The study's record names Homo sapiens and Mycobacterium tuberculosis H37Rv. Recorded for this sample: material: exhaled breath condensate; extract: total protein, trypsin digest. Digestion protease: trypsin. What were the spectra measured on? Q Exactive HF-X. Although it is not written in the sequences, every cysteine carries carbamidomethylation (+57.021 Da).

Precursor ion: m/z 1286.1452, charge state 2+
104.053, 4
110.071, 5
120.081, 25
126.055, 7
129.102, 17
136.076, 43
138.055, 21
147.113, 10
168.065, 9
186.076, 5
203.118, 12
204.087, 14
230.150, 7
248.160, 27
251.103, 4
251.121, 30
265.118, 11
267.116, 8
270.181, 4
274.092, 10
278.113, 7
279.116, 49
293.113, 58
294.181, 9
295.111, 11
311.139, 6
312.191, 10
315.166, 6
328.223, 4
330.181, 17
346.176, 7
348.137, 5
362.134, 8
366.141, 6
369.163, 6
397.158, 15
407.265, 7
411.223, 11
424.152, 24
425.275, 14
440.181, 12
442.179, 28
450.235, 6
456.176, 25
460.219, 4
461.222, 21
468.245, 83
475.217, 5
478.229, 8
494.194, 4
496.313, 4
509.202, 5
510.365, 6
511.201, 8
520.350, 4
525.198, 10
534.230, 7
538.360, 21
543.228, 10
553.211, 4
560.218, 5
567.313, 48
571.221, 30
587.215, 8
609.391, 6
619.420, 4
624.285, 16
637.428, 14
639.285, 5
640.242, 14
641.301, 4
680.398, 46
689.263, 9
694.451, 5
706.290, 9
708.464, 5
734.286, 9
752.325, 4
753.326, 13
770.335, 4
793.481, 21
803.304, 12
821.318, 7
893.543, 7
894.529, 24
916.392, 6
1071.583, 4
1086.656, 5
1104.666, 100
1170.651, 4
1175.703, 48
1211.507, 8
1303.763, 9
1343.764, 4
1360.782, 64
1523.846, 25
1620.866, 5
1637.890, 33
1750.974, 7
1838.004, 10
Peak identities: 104.053 [imm(M)], 120.081 [imm(F)], 129.102 [y1-18], 136.076 [imm(Y)], 147.113 [y1], 230.150 [y2-18], 248.160 [y2], 251.103 [int YS], 251.121 [a2], 265.118 [int YT], 267.116 [int MY-28], 270.181 [int LVG], 278.113 [int NY], 279.116 [b2], 293.113 [int YE], 294.181 [int PLT-18], 295.111 [int MY], 312.191 [int PLT], 315.166 [int SIN], 328.223 [int LTL], 411.223 [y3], 424.152 [int MYE], 425.275 [int PLTL], 442.179 [b3], 450.235 [y4-18], 456.176 [int YEY], 468.245 [y4], 478.229 [int YSIN], 538.360 [int PLTLL], 543.228 [a4], 553.211 [b4-18], 567.313 [y5], 571.221 [b4], 587.215 [int MYEY], 637.428 [int PLTLLV], 680.398 [y6], 706.290 [a5], 734.286 [b5], 793.481 [y7], 803.304 [b6-18], 821.318 [b6], 894.529 [y8], 916.392 [b7-18], 1086.656 [y10-18], 1104.666 [y10], 1175.703 [y11], 1211.507 [b9], 1303.763 [y12], 1343.764 [y13-17], 1360.782 [y13], 1523.846 [y14], 1620.866 [y15-17], 1637.890 [y15], 1750.974 [y16], 1838.004 [y17]
First choice: FMYEYSINYGQAPLTLLVGYTK (very high, 99%)
Mods: none
Elemental formula: C122H179N25O34S
Monoisotopic mass: 2570.2767 Da
Error: -0.3 ppm
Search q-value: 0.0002
Protein's organism: Bos taurus